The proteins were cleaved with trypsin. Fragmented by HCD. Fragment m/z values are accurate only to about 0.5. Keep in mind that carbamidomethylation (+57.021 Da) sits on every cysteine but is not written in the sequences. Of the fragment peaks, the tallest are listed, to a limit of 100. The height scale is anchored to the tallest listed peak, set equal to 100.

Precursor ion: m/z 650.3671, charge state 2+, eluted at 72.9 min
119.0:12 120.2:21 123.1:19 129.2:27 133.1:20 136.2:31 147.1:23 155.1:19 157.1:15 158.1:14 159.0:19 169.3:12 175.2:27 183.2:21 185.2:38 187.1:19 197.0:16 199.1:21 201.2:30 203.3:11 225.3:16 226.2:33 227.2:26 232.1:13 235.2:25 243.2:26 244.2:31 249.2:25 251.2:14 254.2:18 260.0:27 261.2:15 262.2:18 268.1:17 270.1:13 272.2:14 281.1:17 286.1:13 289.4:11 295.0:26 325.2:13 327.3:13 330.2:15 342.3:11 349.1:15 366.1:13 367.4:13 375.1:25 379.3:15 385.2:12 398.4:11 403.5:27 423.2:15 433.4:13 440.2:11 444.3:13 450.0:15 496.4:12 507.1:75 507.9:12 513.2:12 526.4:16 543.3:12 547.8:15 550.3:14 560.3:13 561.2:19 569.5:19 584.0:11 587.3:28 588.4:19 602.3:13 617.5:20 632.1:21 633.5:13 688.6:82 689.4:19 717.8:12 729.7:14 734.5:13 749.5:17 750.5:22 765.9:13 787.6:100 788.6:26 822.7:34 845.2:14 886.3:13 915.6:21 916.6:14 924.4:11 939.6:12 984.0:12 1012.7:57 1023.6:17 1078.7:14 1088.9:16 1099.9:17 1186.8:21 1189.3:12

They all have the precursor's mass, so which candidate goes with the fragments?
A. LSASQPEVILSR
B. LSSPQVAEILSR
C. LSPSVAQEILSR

Candidate B: LSSPQVAEILSR.

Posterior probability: 0.99
Fragment matches: y1 +R = 175.2; y2 +S = 262.2; y5 +EIL = 617.5; y6 +A = 688.6; y7 +V = 787.6; y8 +Q = 915.6; y9 +P = 1012.7; y9(2+) = 507.1; y10 +S = 1099.9; y11 +S = 1186.8; b2 +LS = 201.2; b5 +SPQ = 513.2; y2-H2O = 244.2; b2-H2O = 183.2; b3-H2O = 270.1; b5-NH3 = 496.4; y6 isotope = 689.4; y7 isotope = 788.6; y8 isotope = 916.6